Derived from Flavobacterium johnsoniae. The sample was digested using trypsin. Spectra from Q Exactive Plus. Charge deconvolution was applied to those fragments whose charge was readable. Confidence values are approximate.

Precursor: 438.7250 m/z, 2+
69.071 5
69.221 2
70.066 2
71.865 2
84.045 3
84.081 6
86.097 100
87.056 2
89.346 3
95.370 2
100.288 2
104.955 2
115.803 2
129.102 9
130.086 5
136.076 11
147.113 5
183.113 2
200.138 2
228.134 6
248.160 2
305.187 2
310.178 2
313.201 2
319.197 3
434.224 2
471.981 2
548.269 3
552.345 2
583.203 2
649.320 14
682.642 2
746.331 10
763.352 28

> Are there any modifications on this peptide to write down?
No.

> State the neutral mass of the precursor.
The calculation (m/z − 1.00728) × 2 returns 875.435 Da.

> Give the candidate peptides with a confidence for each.
INTNDATK (very strong, 99%)

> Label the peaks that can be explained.
86.097 (imm L/I), 763.352 (y7), 649.320 (y6), 746.331 (y7-NH3), 129.102 (y1-H2O), 84.081 (imm K-NH3), 228.134 (b2), 130.086 (y1-NH3), 147.113 (y1), 548.269 (y5), 319.197 (y3), 248.160 (y2), 87.056 (imm N), 434.224 (y4), 200.138 (a2)